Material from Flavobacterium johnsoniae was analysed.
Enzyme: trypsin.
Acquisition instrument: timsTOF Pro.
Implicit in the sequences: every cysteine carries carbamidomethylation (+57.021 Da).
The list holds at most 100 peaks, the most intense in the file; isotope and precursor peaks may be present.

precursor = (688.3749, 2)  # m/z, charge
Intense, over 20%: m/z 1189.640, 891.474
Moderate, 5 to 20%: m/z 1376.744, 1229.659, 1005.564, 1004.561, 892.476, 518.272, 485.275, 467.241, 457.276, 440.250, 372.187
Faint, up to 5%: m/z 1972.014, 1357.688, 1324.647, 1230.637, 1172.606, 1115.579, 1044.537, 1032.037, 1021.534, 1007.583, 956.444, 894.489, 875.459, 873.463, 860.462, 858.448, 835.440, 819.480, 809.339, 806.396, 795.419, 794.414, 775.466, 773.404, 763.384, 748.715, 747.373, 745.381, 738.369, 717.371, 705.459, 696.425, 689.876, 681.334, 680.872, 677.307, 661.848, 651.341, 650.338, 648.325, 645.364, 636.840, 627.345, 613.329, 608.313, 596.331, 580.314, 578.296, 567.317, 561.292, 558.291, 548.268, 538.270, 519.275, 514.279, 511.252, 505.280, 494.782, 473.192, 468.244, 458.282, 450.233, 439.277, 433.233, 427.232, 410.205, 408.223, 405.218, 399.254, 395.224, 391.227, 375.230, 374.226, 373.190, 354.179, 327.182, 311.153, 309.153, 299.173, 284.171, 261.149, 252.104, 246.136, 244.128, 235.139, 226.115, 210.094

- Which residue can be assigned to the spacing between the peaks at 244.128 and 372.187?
  The step is 128.059; glutamine (Q) has residue mass 128.059 and matches it.

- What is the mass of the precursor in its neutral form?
  1374.735 Da = 2 × (m/z − 1.00728).

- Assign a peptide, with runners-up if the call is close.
  SVGQLPIYYAHK
Confidence: firm
Also possible: nothing close

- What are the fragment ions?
  b(3)-H2O (226.12) | b(3) (244.13) | y(2) (284.17) | internal GQL (299.17) | b(4)-H2O (354.18) | b(4) (372.19) | b(4) 13C (373.19) | a(5) (457.28) | a(5) 13C (458.28) | b(5) (485.28) | internal IYYA (511.25) | y(4) (518.27) | y(4) 13C (519.28) | y(9)-NH3++ (558.29) | y(5) (681.33) | y(6) (794.41) | y(6) 13C (795.42) | y(7) (891.47) | y(7) 13C (892.48) | y(8) (1004.56) | y(8) 13C (1005.56) | b(9) (1021.53) | y(9)-NH3 (1115.58) | y(10)-NH3 (1172.61) | y(10) (1189.64)

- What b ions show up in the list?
  b3, b4, b5 and b9.

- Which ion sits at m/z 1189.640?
  The ion y(10) accounts for m/z 1189.640: the last 10 residues (GQLPIYYAHK), charge 1+.

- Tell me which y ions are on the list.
  y2, y4, y5, y6, y7, y8 and y10.